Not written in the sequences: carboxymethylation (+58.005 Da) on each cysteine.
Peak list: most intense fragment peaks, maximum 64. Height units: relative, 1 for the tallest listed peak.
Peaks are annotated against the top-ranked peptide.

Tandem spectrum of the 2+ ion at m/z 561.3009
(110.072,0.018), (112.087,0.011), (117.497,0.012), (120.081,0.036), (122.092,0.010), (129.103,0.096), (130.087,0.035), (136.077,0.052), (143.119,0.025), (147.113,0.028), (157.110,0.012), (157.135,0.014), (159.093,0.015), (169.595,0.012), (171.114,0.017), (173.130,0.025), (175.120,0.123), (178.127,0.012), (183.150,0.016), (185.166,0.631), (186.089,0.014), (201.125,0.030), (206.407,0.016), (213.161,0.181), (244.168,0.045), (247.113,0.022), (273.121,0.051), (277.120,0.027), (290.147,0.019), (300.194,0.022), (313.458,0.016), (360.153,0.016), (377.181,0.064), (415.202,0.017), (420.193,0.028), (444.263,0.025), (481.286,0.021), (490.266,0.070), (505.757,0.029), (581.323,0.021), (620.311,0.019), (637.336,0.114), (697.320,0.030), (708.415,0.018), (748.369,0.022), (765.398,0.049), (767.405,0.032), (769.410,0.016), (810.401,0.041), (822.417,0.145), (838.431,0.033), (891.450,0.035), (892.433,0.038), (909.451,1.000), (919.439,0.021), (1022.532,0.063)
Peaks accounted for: 112.087 [immonium R-NH3], 120.081 [immonium F], 157.110 [y1-H2O], 173.130 [int. IS-CO], 175.120 [y1], 185.166 [a2], 186.089 [int. GQ], 201.125 [int. IS], 213.161 [b2], 273.121 [y2-NH3], 290.147 [y2], 300.194 [b3], 360.153 [y3-NH3], 377.181 [y3], 420.193 [int. SGQF], 490.266 [y4], 620.311 [y5-NH3], 637.336 [y5], 748.369 [y6-NH3], 765.398 [y6], 822.417 [y7], 909.451 [y8], 1022.532 [y9]
Proposed sequence: VISGQFLSDR
Reliability: 99%
Modified residues: none
Molecular formula: C49H80N14O16
Monoisotopic mass: 1120.5877 Da
Bonds covered: 9 of 9
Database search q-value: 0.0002
From protein: 1-phosphatidylinositol 4,5-bisphosphate phosphodiesterase beta-3 (PLCB3, Q01970)
Residues the ladder does not order: none

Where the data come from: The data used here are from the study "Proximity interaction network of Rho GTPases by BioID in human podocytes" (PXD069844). The sample was sourced from Homo sapiens. BioID proximity labelling in immortalized human podocytes with BirA-tagged RhoA, Rac1 and Cdc42 baits. Baits cover wild-type, nucleotide-free and constitutively active forms to map interactors of each nucleotide state. Experimental condition: material: immortalized podocytes, streptavidin pulldown; treatment: BioID bait Rac1; genotype: wild type. Proteins were digested with trypsin. Run on Orbitrap Fusion.